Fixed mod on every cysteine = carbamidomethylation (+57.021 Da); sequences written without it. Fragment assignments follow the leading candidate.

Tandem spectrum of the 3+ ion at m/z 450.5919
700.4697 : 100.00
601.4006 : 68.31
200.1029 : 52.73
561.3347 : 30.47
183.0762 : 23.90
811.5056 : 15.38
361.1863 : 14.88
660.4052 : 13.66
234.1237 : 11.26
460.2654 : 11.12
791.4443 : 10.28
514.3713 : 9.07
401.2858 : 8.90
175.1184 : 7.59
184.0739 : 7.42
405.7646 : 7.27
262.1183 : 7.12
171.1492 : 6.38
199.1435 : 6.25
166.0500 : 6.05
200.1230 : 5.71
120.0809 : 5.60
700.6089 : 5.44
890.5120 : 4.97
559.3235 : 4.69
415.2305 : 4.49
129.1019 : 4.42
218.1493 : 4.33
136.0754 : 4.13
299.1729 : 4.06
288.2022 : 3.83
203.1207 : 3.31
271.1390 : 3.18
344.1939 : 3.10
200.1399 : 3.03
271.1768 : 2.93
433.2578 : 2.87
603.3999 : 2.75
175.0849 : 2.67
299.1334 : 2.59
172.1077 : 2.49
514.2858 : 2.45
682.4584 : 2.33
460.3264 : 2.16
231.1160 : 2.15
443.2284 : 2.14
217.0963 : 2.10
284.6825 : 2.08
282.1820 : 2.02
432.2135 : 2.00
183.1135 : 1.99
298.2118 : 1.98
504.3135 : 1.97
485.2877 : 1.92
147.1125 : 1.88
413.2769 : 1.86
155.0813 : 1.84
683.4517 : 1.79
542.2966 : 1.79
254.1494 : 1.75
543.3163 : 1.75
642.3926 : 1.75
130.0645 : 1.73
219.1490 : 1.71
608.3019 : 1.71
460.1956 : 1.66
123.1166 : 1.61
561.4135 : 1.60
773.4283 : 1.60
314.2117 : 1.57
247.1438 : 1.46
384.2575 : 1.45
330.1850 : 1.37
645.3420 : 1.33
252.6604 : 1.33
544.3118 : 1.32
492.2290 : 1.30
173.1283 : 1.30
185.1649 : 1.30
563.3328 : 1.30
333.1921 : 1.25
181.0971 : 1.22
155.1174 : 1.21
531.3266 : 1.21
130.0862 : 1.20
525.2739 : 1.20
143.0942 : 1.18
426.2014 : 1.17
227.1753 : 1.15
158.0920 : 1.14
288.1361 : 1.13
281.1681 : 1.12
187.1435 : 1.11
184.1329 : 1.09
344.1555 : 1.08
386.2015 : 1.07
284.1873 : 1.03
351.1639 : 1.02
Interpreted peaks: 120.0809 Imm-F | 129.1019 y1-H2O+ | 130.0862 y1-NH3+ | 147.1125 y1+ | 200.1399 y2-H2O+ | 218.1493 y2+ | 234.1237 a2+ | 262.1183 b2+ | 281.1681 y4++ | 298.2118 internal VVV | 330.1850 internal VVM | 333.1921 a3+ | 361.1863 b3+ | 415.2305 internal TK[+114.0429]A | 443.2284 b4-NH3+ | 531.3266 a5+ | 542.2966 b5-NH3+ | 544.3118 y4-NH3+ | 559.3235 b5+ | 561.3347 y4+ | 642.3926 y5-H2O+ | 660.4052 y5+ | 773.4283 y6-H2O+ | 791.4443 y6+ | 890.5120 y7+
Possible sequences:
  NFVVVMVTK[+114.0429]AK	99%
Share of listed intensity explained: 23%
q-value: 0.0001
From protein: UV excision repair protein RAD23 homolog A (Rad23a, P54726)
Species: Mus musculus
Precursor neutral mass: 1348.754 Da

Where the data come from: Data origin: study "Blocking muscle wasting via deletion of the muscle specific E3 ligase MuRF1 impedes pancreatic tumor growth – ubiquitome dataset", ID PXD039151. Organism(s): Mus musculus. Experimental condition: material: tibialis anterior muscle (pooled); extract: diGly (K-ε-GG) ubiquitin remnant peptide enrichment. Proteins were cut into peptides with trypsin. Precursors were fragmented using HCD; instrument: Orbitrap Fusion Lumos.